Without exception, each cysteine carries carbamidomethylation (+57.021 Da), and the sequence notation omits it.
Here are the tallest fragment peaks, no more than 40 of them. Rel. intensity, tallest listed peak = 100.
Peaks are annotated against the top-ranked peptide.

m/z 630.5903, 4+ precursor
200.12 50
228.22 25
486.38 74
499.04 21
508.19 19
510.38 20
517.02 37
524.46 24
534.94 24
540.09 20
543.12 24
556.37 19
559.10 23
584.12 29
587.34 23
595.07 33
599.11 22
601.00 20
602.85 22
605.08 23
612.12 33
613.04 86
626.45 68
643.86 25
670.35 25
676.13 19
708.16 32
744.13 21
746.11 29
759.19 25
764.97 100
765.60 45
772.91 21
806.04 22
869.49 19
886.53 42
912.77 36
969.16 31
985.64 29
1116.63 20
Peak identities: 200.12 is a2, 228.22 is b2, 486.38 is y4, 559.10 is y10^2, 626.45 is precursor-18^4, 670.35 is y6, 708.16 is y19^3, 746.11 is y20^3, 764.97 is y21^3, 886.53 is y8, 912.77 is y16^2, 969.16 is y17^2, 985.64 is y9, 1116.63 is y10
Shortlist: {"NLGIGKISSFEEKMVSEAIPELK": "99%"}
Mods: none | Monoisotopic mass: 2518.3353 Da | Organism: Pogona vitticeps | Order taken from the database: N1-L2, G5-K6, S8-K13, S16-E17, A18-I19, P20-K23

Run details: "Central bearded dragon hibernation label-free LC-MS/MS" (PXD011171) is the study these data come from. Taxonomy: Pogona vitticeps. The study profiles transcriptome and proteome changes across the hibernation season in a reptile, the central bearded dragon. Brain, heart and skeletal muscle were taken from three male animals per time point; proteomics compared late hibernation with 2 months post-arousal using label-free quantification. Proteolysis: trypsin. Analysis was carried out on Orbitrap Fusion Lumos. Fragments were measured at unit resolution, so match them within 0.5 m/z.